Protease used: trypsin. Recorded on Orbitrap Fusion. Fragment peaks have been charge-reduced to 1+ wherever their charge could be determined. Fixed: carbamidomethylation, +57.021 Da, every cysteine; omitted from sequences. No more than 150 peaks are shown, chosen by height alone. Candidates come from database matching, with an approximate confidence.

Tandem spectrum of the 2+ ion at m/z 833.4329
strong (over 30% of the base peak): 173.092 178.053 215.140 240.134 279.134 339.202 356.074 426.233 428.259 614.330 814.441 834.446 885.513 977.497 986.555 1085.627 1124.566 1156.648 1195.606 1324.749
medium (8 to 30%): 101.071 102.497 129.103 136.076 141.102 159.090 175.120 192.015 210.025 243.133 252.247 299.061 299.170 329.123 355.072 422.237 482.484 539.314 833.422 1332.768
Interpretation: TAANLAFYSLPENVR, 99%
Modified residues: none
Formula: C75H116N20O23
Precursor error: -0.6 ppm
Explained intensity: 30%
Cleavages seen: 7 of 14
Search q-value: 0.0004
Observed mass: 1664.851 Da
Residues the ladder does not order: T1-A2, A3-L5, S9-L10, P11-V14
Annotated peaks: 136.076 immonium Y, 173.092 b2, 175.120 y1, 299.170 internal ANL, 614.330 y5, 814.441 y7, 977.497 y8, 1124.566 y9, 1195.606 y10